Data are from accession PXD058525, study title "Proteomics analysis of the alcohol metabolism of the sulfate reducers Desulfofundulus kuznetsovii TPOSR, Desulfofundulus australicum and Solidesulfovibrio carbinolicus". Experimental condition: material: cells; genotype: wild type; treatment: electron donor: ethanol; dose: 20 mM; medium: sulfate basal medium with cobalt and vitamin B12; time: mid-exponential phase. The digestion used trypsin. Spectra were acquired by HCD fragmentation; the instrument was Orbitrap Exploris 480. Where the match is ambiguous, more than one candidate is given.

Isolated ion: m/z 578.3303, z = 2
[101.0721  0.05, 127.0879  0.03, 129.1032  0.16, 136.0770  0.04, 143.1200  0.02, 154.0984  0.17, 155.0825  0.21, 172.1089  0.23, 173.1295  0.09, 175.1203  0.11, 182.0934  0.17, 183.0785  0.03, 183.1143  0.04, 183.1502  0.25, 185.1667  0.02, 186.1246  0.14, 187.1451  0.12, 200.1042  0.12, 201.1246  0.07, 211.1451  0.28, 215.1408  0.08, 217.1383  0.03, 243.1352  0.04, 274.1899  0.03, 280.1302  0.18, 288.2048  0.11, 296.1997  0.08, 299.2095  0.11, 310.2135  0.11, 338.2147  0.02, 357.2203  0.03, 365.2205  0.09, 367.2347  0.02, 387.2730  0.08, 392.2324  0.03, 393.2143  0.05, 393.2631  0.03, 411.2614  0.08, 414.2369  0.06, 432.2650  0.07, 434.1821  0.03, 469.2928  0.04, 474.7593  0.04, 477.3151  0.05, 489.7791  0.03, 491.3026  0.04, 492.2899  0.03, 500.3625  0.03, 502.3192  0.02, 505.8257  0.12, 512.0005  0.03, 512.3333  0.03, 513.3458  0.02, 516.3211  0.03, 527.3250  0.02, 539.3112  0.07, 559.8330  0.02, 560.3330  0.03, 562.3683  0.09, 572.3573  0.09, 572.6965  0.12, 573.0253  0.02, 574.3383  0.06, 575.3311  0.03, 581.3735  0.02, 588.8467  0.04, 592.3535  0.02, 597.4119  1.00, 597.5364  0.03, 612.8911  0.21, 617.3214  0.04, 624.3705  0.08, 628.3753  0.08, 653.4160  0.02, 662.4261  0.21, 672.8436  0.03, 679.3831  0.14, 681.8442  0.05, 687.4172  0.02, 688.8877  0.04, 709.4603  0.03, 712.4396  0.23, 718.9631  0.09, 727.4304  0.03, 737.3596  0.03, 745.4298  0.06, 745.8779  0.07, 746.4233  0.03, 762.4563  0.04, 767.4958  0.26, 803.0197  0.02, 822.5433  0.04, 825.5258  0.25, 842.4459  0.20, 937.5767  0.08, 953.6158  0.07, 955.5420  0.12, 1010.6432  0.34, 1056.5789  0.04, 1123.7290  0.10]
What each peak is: y1+ = 175.1203, y2+ = 288.2048, y4+ = 516.3211, y5+ = 679.3831, y6+ = 842.4459, y8+ = 1056.5789, b2+ = 201.1246, b2-H2O+ = 183.1143, b3-H2O+ = 296.1997, a2+ = 173.1295, Y immonium = 136.0770
What it could be:
1. VTIYYIDLR (high)
Modified residues: none | Elemental formula: C55H86N12O15 | Error: +10.8 ppm | Intensity explained: 11% | Bonds covered: 7 of 8
Likely also present: QAPLVTIGKLDPIIVR, charge 3, m/z 578.37; its peaks: b2+ = 200.1042, y2+ = 274.1899, y3+ = 387.2730, y4+ = 500.3625, y5+ = 597.4119, y6+ = 712.4396, y7+ = 825.5258, y8+ = 953.6158, y9+ = 1010.6432, y10+ = 1123.7290